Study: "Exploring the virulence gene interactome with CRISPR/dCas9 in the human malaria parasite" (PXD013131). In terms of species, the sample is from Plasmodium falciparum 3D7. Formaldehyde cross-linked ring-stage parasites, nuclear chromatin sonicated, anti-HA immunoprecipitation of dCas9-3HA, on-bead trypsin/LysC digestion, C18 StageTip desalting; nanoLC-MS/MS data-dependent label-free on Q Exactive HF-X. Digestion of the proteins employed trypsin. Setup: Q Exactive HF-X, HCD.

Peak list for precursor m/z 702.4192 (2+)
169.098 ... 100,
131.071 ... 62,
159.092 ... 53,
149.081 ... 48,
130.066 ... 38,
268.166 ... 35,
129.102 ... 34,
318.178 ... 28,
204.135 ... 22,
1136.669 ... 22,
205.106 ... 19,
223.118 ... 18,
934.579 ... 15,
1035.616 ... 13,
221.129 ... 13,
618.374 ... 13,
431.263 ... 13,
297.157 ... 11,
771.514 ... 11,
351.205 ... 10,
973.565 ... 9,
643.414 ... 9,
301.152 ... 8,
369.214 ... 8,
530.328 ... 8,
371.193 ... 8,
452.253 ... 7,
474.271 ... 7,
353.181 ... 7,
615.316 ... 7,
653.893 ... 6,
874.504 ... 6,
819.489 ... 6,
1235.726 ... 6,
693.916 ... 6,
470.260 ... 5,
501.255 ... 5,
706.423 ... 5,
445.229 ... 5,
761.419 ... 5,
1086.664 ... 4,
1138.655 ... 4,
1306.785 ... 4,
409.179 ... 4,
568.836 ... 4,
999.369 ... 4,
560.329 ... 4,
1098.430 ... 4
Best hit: PAVTTYKLVINGK, 99%
Elemental formula: C65H110N16O18 | Precursor mass error: +3.9 ppm | Share of listed intensity explained: 57% | Observed mass: 1402.824 Da | Termini: one end was not made by the enzyme | Order taken from the database: G12-K13
Peak labels:
129.10 y1-H2O
169.10 b2
204.14 y2
268.17 b3
301.15 y3-NH3
318.18 y3
351.21 b4-H2O
369.21 b4
431.26 y4
452.25 b5-H2O
470.26 b5
530.33 y5
560.33 y10-NH3^2
568.84 y10^2
615.32 b6-H2O
618.37 y11^2
643.41 y6
653.89 y12^2
693.92 parent-NH3^2
761.42 b7
771.51 y7
874.50 b8
934.58 y8
973.57 b9
1035.62 y9
1086.66 b10
1136.67 y10
1235.73 y11
1306.79 y12